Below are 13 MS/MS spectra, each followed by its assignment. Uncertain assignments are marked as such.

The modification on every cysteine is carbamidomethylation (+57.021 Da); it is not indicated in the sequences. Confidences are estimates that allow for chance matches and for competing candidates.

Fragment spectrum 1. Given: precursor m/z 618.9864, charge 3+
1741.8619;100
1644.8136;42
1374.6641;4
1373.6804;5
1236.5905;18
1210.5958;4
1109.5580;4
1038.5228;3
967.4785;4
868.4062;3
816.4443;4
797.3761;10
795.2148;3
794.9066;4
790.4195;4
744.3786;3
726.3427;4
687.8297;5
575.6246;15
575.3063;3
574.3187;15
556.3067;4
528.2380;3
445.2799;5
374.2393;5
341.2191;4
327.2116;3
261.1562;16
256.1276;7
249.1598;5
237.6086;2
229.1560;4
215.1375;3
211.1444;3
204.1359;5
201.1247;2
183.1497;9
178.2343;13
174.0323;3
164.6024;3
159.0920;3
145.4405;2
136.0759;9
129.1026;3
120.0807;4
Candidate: LPGTIYTAAEEIEALGGK with a sodium ion in place of a proton (+21.982 Da); the site is not settled
Estimated confidence: 90%
Ions assigned: y(2)+ = 204.14 | y(3)+ = 261.16 | y(4)+ = 374.24 | y(5)+ = 445.28 | y(6)+ = 574.32 | y(8)+ = 816.44 | y(9)+ = 967.48 | y(10)+ = 1038.52 | y(11)+ = 1109.56 | y(12)+ = 1210.60 | y(13)+ = 1373.68 | y(16)+ = 1644.81 | y(17)+ = 1741.86 | b(2)+ = 211.14 | y(1)-H2O+ = 129.10 | y(6)-H2O+ = 556.31 | a(2)+ = 183.15 | int TI = 215.14 | int PGT = 256.13 | Y immonium = 136.08

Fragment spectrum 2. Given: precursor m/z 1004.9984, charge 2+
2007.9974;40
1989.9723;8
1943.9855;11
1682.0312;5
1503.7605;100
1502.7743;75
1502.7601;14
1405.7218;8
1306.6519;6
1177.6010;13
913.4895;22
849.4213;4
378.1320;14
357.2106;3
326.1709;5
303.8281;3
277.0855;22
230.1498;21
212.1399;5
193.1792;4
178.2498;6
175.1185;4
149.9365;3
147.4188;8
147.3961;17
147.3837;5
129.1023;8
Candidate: M[+15.9949]ETKPVETYPVHEYLR selected as M+1
Estimated confidence: 99%
Ions assigned: y(1)+ = 175.12 | y(7)+ = 913.49 | y(9)+ = 1177.60 | y(10)+ = 1306.65 | y(11)+ = 1405.72 | y(12)+ = 1502.76 | b(2)+ = 277.09 | b(3)+ = 378.13 | p+ = 2008.00 | int PVE = 326.17 | y(12)+ isotope = 1503.76

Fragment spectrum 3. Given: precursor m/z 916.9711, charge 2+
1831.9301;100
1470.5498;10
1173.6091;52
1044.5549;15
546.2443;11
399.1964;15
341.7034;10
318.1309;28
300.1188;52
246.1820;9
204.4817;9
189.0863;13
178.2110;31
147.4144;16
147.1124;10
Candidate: TSEVEIENAKDEIQVK selected as M+1
Estimated confidence: 90%
Ions assigned: y(1)+ = 147.11 | y(2)+ = 246.18 | y(9)+ = 1044.55 | y(10)+ = 1173.61 | b(2)+ = 189.09 | b(3)+ = 318.13 | b(5)+ = 546.24 | b(3)-H2O+ = 300.12 | p+ = 1831.93

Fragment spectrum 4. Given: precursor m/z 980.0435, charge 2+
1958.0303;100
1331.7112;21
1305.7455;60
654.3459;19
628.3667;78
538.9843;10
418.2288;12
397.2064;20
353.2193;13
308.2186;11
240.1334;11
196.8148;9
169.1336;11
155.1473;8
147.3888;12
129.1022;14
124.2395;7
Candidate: PVAEEKPEVPAAIPIAAEK
Estimated confidence: 60%
Ions assigned: y(4)+ = 418.23 | y(6)+ = 628.37 | y(13)+ = 1305.75 | b(4)+ = 397.21 | b(6)+ = 654.35 | b(13)+ = 1331.71 | y(1)-H2O+ = 129.10 | a(2)+ = 169.13 | int PAA = 240.13 | int PAAI = 353.22

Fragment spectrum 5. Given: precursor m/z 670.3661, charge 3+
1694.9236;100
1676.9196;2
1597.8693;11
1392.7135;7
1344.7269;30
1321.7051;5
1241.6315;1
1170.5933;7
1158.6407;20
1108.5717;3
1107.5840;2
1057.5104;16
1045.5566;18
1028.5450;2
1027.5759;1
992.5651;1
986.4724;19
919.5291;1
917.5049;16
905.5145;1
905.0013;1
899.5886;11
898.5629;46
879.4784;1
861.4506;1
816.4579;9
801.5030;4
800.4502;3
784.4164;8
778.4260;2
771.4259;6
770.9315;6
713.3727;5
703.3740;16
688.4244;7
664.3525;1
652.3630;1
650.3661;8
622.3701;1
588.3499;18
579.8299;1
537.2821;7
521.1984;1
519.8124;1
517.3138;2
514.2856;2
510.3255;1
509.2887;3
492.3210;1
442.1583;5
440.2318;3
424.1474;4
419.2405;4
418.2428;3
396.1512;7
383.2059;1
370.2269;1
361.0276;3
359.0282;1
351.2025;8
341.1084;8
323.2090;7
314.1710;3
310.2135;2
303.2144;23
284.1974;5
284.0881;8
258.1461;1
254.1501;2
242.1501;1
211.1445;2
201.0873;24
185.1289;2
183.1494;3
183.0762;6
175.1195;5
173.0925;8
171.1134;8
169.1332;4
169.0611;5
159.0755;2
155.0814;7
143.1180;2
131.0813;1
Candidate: EALPGPVWLQTLDAVDKR selected as M+1
Estimated confidence: 99%
Ions assigned: y(1)+ = 175.12 | y(2)+ = 303.21 | y(3)+ = 418.24 | y(4)+ = 517.31 | y(5)+ = 588.35 | y(6)+ = 703.37 | y(7)+ = 816.46 | y(8)+ = 917.50 | y(9)+ = 1045.56 | y(10)+ = 1158.64 | y(10)++ = 579.83 | y(11)+ = 1344.73 | y(13)++ = 770.93 | y(14)+ = 1597.87 | y(15)+ = 1694.92 | b(2)+ = 201.09 | b(3)+ = 314.17 | y(9)-NH3+ = 1028.55 | y(9)-H2O++ = 514.29 | y(15)-H2O+ = 1676.92 | b(2)-H2O+ = 183.08 | a(2)+ = 173.09 | p-NH3+++ = 664.35 | int AV-CO = 143.12 | int PG = 155.08 | int AV = 171.11 | int LP-CO = 183.15 | int AL = 185.13 | int LP = 211.14 | int LQ = 242.15 | int GPV = 254.15 | int PGPV = 351.20 | int PVW = 383.21 | int GPVW = 440.23 | int PGPVW = 537.28 | int PGPVWL = 650.37

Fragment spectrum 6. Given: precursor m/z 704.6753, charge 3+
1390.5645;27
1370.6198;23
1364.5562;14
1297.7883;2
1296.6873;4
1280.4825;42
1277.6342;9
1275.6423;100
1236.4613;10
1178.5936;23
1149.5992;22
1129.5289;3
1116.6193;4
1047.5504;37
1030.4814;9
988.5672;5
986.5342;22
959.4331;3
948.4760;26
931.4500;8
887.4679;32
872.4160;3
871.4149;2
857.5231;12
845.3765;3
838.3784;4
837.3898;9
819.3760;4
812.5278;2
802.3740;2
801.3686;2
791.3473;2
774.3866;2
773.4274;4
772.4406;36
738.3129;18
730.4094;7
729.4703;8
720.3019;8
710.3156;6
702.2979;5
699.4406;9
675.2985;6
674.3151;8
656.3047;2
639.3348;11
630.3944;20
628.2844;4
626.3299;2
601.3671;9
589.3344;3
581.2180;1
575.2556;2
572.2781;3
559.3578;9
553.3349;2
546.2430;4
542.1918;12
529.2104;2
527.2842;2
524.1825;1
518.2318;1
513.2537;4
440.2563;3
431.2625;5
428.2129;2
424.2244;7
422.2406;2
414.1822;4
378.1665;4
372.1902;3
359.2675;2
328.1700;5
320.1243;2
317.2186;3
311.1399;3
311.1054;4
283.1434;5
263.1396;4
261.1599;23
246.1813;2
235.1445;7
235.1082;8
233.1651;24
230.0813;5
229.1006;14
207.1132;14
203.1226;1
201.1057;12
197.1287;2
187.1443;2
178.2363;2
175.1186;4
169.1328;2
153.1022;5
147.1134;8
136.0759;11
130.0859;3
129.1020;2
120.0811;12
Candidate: YM[+15.9949]SSGPVVPMVW[+31.9898]EGLNAVK
Estimated confidence: 90%
Ions assigned: y(1)+ = 147.11 | y(2)+ = 246.18 | y(3)+ = 317.22 | y(4)+ = 431.26 | y(6)+ = 601.37 | y(7)+ = 730.41 | y(8)+ = 948.48 | y(9)+ = 1047.55 | y(10)+ = 1178.59 | y(11)+ = 1275.64 | b(2)+ = 311.11 | b(5)+ = 542.19 | b(7)+ = 738.31 | b(8)+ = 837.39 | y(1)-H2O+ = 129.10 | y(1)-NH3+ = 130.09 | y(8)-NH3+ = 931.45 | b(5)-H2O+ = 524.18 | b(7)-CH4SO+ = 674.32 | b(7)-H2O+ = 720.30 | b(8)-H2O+ = 819.38 | a(7)+ = 710.32 | int VPM = 328.17 | Y immonium = 136.08

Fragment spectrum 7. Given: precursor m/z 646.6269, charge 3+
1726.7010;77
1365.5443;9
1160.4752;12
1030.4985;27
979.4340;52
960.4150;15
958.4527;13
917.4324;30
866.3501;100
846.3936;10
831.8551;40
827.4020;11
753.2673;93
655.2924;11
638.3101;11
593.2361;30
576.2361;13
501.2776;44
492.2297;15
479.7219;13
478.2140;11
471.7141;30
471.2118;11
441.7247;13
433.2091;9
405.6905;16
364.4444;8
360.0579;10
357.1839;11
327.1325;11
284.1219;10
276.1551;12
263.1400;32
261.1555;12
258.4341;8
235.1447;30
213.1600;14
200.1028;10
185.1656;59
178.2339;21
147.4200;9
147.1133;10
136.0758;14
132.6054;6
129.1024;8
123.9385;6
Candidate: RKTDPDNMLLCDGCNK selected as M+1
Estimated confidence: 99%
Ions assigned: y(1)+ = 147.11 | y(2)+ = 261.16 | y(4)+ = 478.21 | y(5)+ = 593.24 | y(6)+ = 753.27 | y(7)+ = 866.35 | y(8)+ = 979.43 | b(4)+ = 501.28 | b(6)++ = 357.18 | b(7)+ = 827.40 | b(8)+ = 958.45 | b(8)++ = 479.72 | y(1)-H2O+ = 129.10 | b(7)-NH3++ = 405.69 | b(8)-NH3++ = 471.21 | int PDN = 327.13 | b(8)-NH3++ isotope = 471.71

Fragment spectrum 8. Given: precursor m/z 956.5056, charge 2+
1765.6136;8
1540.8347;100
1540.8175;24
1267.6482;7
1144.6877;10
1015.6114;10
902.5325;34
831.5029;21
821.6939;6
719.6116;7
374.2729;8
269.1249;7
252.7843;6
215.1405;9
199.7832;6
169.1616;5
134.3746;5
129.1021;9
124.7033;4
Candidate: ELEPGNEQLASGLAEVKK
Estimated confidence: 90%
Ions assigned: y(3)+ = 374.27 | y(8)+ = 831.50 | y(9)+ = 902.53 | y(10)+ = 1015.61 | y(15)+ = 1540.83 | y(1)-H2O+ = 129.10 | a(2)+ = 215.14 | int PGN = 269.12

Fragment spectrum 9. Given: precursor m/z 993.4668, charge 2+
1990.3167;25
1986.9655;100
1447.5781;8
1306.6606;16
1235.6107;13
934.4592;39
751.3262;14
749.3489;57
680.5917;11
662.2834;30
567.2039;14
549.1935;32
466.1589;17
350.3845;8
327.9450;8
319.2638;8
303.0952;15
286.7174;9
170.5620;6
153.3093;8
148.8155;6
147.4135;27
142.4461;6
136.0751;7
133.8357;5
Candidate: [+43.0058]-GSDYTLAMAVGKPDFNEK
Estimated confidence: 40%
Ions assigned: y(6)+ = 749.35 | y(8)+ = 934.46 | y(11)+ = 1235.61 | y(12)+ = 1306.66 | b(3)+ = 303.10 | b(4)+ = 466.16 | b(5)+ = 567.20 | b(7)+ = 751.33 | b(5)-H2O+ = 549.19 | b(6)-H2O+ = 662.28 | Y immonium = 136.08

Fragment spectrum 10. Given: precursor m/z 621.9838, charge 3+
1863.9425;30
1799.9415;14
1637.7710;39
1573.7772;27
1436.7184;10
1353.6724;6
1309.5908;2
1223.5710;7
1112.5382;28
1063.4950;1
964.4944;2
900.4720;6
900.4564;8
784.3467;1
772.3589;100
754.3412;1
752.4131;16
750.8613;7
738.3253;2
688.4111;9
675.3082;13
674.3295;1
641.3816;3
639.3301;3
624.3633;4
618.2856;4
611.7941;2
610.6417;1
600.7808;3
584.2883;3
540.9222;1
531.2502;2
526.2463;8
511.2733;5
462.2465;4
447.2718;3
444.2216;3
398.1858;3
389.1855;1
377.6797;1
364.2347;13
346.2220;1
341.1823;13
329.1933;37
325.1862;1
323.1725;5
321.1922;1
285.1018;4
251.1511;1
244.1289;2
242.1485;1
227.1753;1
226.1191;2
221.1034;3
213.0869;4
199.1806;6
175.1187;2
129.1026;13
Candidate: LLHM[+15.9949]LQPDKPGSSN[+0.9840]GPR
Estimated confidence: 99%
Ions assigned: y(1)+ = 175.12 | y(3)+ = 329.19 | y(4)+ = 444.22 | y(5)+ = 531.25 | y(6)+ = 618.29 | y(7)+ = 675.31 | y(8)+ = 772.36 | y(9)+ = 900.46 | y(11)+ = 1112.54 | y(13)+ = 1353.67 | y(14)++ = 750.86 | y(15)+ = 1637.77 | y(16)+++ = 584.29 | b(2)+ = 227.18 | b(3)+ = 364.23 | b(4)+ = 511.27 | b(6)+ = 752.41 | b(8)+ = 964.49 | y(8)-H2O+ = 754.34 | y(8)-H2O++ = 377.68 | y(12)-NH3+ = 1223.57 | y(12)-H2O++ = 611.79 | y(14)-CH4SO+ = 1436.72 | y(15)-CH4SO+ = 1573.78 | b(3)-H2O+ = 346.22 | b(4)-CH4SO+ = 447.27 | b(6)-CH4SO+ = 688.41 | a(2)+ = 199.18 | p+ = 1863.94 | int PD = 213.09 | int QP = 226.12 | int LQ = 242.15 | int DK = 244.13 | int LH = 251.15 | int HM[+15.9949] = 285.10 | int PDK = 341.18 | int M[+15.9949]LQ = 389.19 | int LHM[+15.9949] = 398.19 | int HM[+15.9949]LQ = 526.25

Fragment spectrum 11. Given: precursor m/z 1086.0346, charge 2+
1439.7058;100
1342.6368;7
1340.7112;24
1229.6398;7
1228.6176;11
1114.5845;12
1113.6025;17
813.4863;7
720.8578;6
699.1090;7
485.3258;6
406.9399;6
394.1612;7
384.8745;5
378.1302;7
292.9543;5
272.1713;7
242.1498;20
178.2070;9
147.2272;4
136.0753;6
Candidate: LQFDDLPNN[+0.9840]GQDISVELPR
Estimated confidence: 85%
Ions assigned: y(2)+ = 272.17 | y(7)+ = 813.49 | y(10)+ = 1113.60 | y(11)+ = 1228.62 | y(12)+ = 1342.64 | y(13)+ = 1439.71 | b(2)+ = 242.15 | int FDD = 378.13

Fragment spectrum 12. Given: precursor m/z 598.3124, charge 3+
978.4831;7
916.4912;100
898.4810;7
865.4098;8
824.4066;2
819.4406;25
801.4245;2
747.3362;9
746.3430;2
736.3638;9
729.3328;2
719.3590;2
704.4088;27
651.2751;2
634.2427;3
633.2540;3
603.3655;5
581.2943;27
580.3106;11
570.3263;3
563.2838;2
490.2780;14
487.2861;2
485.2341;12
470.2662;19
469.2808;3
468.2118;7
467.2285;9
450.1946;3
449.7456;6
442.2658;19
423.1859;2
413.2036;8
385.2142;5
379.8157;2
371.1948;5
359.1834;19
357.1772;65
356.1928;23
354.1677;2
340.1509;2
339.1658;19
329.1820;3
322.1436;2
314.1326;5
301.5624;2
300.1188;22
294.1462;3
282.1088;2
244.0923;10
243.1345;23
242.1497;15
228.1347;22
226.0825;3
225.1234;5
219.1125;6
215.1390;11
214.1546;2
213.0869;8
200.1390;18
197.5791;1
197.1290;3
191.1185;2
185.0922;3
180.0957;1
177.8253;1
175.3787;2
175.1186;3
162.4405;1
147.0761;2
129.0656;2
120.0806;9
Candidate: SSFANSGLLPDTILW[+15.9949]R
Estimated confidence: 75%
Ions assigned: y(1)+ = 175.12 | y(3)+ = 490.28 | y(4)+ = 603.37 | y(5)+ = 704.41 | y(6)+ = 819.44 | y(7)+ = 916.49 | b(3)+ = 322.14 | b(7)+ = 651.28 | y(2)-H2O+ = 359.18 | y(6)-H2O+ = 801.42 | y(7)-H2O+ = 898.48 | y(7)-H2O++ = 449.75 | b(7)-H2O+ = 633.25 | b(7)-NH3+ = 634.24 | b(8)-H2O+ = 746.34 | b(8)-NH3+ = 747.34 | a(2)+ = 147.08 | a(3)+ = 294.15 | F immonium = 120.08

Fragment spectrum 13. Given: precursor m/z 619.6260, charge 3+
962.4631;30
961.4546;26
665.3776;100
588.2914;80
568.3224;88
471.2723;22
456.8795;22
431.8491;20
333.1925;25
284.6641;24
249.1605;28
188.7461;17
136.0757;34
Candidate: AAESCSISSPNSPPAPQR selected as M+1
Estimated confidence: 60%
Ions assigned: y(4)+ = 471.27 | y(5)+ = 568.32 | y(5)++ = 284.66 | y(6)+ = 665.38 | y(6)++ = 333.19

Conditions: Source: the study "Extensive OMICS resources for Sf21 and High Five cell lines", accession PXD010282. The study covers Spodoptera frugiperda and Trichoplusia ni. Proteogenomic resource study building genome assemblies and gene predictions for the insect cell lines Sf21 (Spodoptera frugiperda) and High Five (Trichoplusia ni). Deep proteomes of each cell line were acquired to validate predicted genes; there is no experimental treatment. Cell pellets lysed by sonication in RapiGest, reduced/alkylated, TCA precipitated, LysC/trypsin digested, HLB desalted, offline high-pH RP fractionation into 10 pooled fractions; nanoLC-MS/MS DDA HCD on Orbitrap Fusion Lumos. Proteins were proteolysed with trypsin. Processing: isotope clusters collapsed and converted to charge 1; other peaks left as measured.